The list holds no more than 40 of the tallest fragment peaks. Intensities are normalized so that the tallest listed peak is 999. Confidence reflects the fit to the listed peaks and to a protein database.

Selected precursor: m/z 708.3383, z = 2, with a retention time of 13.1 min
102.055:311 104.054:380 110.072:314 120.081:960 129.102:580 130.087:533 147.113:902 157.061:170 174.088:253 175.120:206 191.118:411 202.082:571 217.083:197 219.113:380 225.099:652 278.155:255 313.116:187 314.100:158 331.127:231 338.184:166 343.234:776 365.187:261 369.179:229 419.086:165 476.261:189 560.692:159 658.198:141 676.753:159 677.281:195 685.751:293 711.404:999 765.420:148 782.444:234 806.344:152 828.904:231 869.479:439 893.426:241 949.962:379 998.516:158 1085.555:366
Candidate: NSESESAPAAEPVK
Confidence in the match: confident, 99%
Elemental formula: C58H94N16O25
Calculated mass: 1414.6576 Da
Intensity explained: 53%
Bond coverage: 8 of 13
Measured neutral mass: 1414.662 Da
Residues whose order the peaks leave open: N1-S2, P8-E11, P12-V13
Fragment assignments:
102.055: imm. E
129.102: y1-H2O
130.087: y1-NH3
147.113: y1
174.088: a2
202.082: b2
217.083: int. SE
313.116: b3-H2O
314.100: b3-NH3
331.127: b3
343.234: y3
369.179: int. PAAE
711.404: y7
765.420: y8-NH3
782.444: y8
869.479: y9
998.516: y10
1085.555: y11

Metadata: Enzymatic digestion was performed using trypsin. The peptide ions were fragmented by HCD.